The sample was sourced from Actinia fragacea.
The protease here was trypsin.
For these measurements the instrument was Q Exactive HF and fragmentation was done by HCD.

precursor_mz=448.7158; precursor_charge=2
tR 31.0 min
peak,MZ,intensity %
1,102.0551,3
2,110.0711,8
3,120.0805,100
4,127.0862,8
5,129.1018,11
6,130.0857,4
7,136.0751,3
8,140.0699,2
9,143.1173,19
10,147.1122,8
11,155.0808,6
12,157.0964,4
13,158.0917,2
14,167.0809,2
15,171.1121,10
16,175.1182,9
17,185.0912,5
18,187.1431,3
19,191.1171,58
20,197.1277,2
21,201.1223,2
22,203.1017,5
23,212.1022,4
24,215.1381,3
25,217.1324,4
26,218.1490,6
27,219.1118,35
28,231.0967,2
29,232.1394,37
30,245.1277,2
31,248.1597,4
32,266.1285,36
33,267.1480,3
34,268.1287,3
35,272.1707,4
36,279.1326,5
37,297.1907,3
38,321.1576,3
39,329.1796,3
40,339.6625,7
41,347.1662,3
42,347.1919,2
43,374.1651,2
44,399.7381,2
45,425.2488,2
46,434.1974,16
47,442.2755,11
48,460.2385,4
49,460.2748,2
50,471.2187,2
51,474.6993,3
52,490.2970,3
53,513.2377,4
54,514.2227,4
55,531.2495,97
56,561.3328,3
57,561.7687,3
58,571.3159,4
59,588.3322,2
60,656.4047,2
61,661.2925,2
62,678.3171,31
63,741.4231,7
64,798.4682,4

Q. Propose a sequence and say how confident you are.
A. AFFPSDGR (prob. 0.99)

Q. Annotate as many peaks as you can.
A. 120.08: imm. F, 531.25: y5, 191.12: a2, 232.14: y2, 266.13: y5^2, 219.11: b2, 678.32: y6, 434.20: y4, 175.12: y1, 339.66: y6^2, 185.09: internal PS, 157.10: internal PS-CO, 514.22: y5-NH3, 217.13: internal FP-CO, 513.24: y5-H2O, 347.17: y3, 245.13: internal FP, 158.09: y1-NH3, 661.29: y6-NH3, 167.08: internal PS-H2O

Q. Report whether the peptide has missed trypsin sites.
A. No missed sites.